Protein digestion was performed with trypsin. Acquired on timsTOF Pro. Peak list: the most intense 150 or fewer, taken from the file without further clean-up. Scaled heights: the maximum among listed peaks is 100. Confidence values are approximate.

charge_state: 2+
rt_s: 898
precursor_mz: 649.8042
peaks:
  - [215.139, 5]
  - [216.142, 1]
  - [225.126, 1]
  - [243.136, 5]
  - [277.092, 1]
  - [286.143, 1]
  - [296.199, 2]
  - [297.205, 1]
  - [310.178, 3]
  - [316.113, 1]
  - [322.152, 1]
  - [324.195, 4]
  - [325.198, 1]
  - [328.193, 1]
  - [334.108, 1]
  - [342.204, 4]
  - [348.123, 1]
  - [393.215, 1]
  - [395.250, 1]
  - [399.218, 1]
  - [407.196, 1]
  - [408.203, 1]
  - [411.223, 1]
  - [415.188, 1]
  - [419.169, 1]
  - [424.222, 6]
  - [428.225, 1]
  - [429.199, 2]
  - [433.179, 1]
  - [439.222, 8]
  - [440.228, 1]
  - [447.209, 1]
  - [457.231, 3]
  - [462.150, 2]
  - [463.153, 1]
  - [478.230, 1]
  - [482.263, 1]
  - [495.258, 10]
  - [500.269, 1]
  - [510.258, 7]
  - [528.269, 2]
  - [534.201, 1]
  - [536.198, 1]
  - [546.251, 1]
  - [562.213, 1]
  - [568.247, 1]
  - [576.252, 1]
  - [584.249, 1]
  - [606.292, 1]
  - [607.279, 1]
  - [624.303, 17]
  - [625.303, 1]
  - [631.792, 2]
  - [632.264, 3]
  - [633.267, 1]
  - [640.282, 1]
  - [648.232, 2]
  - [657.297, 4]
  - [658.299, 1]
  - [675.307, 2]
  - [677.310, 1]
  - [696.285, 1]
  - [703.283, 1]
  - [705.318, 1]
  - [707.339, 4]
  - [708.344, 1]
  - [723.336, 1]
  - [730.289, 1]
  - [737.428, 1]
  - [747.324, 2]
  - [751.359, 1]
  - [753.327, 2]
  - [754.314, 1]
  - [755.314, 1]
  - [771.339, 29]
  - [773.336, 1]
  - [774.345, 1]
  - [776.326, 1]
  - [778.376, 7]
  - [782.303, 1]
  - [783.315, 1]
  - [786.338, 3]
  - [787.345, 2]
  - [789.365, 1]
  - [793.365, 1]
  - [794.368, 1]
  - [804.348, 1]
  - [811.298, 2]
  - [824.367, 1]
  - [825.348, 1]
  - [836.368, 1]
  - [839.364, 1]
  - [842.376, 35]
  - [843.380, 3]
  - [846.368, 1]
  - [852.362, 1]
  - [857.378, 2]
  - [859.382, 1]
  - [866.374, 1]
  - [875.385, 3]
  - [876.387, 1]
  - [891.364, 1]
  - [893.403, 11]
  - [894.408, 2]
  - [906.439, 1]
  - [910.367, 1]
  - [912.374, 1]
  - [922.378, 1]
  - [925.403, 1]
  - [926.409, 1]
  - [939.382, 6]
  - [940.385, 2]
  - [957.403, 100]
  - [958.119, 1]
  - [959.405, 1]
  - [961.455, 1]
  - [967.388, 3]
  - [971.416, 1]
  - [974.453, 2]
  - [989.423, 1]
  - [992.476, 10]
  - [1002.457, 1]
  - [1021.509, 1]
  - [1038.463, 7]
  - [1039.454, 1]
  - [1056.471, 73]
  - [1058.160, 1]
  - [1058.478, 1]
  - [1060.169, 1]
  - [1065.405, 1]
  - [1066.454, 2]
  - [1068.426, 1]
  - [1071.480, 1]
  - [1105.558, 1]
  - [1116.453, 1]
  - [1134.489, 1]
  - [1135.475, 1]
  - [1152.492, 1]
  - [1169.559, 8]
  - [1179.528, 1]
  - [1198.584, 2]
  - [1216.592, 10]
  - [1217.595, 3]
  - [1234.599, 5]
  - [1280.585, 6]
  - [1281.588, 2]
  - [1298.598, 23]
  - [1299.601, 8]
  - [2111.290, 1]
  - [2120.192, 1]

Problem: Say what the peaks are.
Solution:
| m/z | ion |
|---|---|
| 957.403 | y8 |
| 1056.471 | y9 |
| 842.376 | y7 |
| 771.339 | y6 |
| 1298.598 | parent |
| 624.303 | y5 |
| 893.403 | y8-CH4SO |
| 992.476 | y9-CH4SO |
| 495.258 | y4 |
| 439.222 | b4-H2O |
| 1169.559 | y10 |
| 1299.601 | parent+i |
| 1038.463 | y9-H2O |
| 510.258 | b5-H2O |
| 778.376 | y7-CH4SO |
| 424.222 | y3 |
| 243.136 | b2 |
| 215.139 | a2 |
| 657.297 | b6-H2O |
| 324.195 | b3-H2O |
| 707.339 | y6-CH4SO |
| 342.204 | b3 |
| 843.380 | y7+i |
| 786.338 | b7-H2O |
| 875.385 | b8 |
| 310.178 | y2 |
| 457.231 | b4 |
| 753.327 | y6-H2O |
| 528.269 | b5 |
| 857.378 | b8-H2O |
| 675.307 | b6 |
| 894.408 | y8-CH4SO+i |
| 787.345 | b7-H2O+i |
| 433.179 | internal VDAM(+15.99) |
| 989.423 | b9 |
| 463.153 | internal DAM(+15.99)E |
| 607.279 | y5-NH3 |
| 824.367 | y7-H2O |
| 625.303 | y5+i |
| 1134.489 | b10-H2O |
| 658.299 | b6-H2O+i |
| 804.348 | b7 |
| 606.292 | y5-H2O |
| 876.387 | b8+i |
| 1152.492 | b10 |
| 407.196 | y3-NH3 |
| 348.123 | internal AM(+15.99)E |
| 971.416 | b9-H2O |
| 286.143 | internal VDA |
| 478.230 | y4-NH3 |
| 225.126 | b2-H2O |
| 1135.475 | b10-NH3 |
| 325.198 | b3-H2O+i |
| 708.344 | y6-CH4SO+i |
| 440.228 | b4-H2O+i |
| 408.203 | y3-NH3+i |
| 334.108 | internal DAM(+15.99) |
| 825.348 | y7-NH3 |
| 754.314 | y6-NH3 |
| 1105.558 | y10-CH4SO |
| 216.142 | a2+i |

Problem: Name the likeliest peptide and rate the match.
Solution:
  ELVDAM(+15.99)EANYK 0.99